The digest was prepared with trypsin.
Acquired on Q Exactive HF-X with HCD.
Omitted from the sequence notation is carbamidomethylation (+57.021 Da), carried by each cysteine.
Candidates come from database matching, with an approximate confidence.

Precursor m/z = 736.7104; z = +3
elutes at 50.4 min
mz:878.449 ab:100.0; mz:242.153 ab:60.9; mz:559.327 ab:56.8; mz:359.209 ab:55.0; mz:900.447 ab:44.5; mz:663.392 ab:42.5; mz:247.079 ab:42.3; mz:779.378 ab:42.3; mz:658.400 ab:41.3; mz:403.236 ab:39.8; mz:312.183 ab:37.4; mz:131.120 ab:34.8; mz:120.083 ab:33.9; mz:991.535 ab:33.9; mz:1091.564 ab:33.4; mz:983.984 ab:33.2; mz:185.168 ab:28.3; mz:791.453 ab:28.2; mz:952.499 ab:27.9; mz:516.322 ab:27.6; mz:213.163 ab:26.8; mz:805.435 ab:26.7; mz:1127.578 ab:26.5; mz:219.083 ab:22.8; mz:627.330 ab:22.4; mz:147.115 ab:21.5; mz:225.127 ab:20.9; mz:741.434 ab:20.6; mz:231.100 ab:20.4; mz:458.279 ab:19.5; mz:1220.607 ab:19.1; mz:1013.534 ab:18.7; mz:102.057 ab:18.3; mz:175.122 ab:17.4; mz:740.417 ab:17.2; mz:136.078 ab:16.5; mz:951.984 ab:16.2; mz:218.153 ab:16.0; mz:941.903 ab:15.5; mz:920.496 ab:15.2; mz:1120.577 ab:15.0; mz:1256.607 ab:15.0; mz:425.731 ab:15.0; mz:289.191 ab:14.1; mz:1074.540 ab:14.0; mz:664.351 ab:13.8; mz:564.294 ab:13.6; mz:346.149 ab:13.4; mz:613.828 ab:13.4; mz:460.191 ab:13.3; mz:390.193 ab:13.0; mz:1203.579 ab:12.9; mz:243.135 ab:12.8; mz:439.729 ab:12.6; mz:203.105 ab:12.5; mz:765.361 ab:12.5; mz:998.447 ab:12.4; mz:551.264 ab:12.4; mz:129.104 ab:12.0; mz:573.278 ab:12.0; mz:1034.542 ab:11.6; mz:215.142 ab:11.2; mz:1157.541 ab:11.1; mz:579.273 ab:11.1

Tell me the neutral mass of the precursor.
Neutral mass = 3 × (m/z − 1.00728) = 2207.109 Da.

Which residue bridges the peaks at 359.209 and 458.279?
The spacing of 99.070 matches valine (V), whose residue mass is 99.068.

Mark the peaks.
102.06	immonium E
120.08	immonium F
175.12	y1
225.13	b2-17
242.15	b2
359.21	y3
458.28	y4
559.33	y5
579.27	b10^2
658.40	y6
741.43	y7-64
805.44	y7
951.98	y17-64^2
952.50	y8
983.98	y17^2
1034.54	y9-17
1157.54	b10
1256.61	b11

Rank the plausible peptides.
{"LQFETTHEGNVFM[Oxidation]VTVPSR": 0.99}

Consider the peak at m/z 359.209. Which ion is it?
m/z: 359.209 | Ion: y3 | Description: the last 3 residues (PSR), charge 1+

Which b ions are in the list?
b2, b10 and b11.